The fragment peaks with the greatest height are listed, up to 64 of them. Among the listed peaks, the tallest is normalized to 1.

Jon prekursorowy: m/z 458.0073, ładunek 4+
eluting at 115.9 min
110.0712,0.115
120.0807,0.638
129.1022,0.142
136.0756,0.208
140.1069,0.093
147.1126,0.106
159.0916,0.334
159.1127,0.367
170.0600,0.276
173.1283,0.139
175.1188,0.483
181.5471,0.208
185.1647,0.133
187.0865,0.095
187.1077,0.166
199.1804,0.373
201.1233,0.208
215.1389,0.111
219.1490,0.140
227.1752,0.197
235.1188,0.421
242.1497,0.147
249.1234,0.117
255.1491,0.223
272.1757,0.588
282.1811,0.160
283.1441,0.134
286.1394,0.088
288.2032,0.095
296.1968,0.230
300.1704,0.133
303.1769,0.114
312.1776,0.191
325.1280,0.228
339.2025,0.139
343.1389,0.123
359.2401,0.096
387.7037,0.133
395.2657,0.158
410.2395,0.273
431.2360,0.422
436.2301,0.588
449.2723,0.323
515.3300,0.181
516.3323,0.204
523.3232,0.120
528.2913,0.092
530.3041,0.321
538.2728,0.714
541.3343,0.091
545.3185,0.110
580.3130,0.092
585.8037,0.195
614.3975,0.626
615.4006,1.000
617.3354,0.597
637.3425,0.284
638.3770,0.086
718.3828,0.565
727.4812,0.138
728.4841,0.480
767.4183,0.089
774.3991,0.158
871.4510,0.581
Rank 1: IISVFVDALPHVPEHR
Chance of being right: 99%
PTMs: none
Monoisotopic mass: 1827.9996 Da
Error: +0.3 ppm
Matched intensity: 33%
Bonds covered: 9 of 15
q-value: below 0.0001
Precursor neutral mass: 1828.000 Da
Residues whose order the peaks leave open: S3-V6, A8-L9, P13-E14
Labelled peaks: y4 538.2728, F immonium 120.0807, y7^2+ 436.2301, y7 871.4510, y1 175.1188, a2 199.1804, y5 637.3425, b3-H2O 296.1968, b2 227.1752, y10^2+ 585.8037, y2 312.1776, int ALP 282.1811, y6 774.3991, b4-H2O 395.2657, y6^2+ 387.7037, H immonium 110.0712, y9^2+ 528.2913, int VDA 286.1394
Looks chimeric with: LSVLGAITSVQQR (3+), giving b2 201.1233, y2 303.1769, y3 431.2360, y4 530.3041, b6 541.3343, y5 617.3354, y6 718.3828

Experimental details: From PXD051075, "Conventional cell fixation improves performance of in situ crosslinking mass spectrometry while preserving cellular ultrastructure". The study's record names Escherichia coli and Homo sapiens. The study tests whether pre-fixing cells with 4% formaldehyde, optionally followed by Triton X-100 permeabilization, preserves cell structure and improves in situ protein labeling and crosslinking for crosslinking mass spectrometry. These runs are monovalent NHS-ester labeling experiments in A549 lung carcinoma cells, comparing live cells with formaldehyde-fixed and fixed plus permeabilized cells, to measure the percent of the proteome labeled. Conditions of this sample: strain: A549; material: cells; treatment: 4% formaldehyde fixation; dose: 1 mM labeling reagent; time: 30 min labeling; medium: Ham's F-12K with 10% FBS. Digestion enzyme: trypsin. Tandem mass spectra were obtained on Orbitrap Eclipse by means of HCD fragmentation.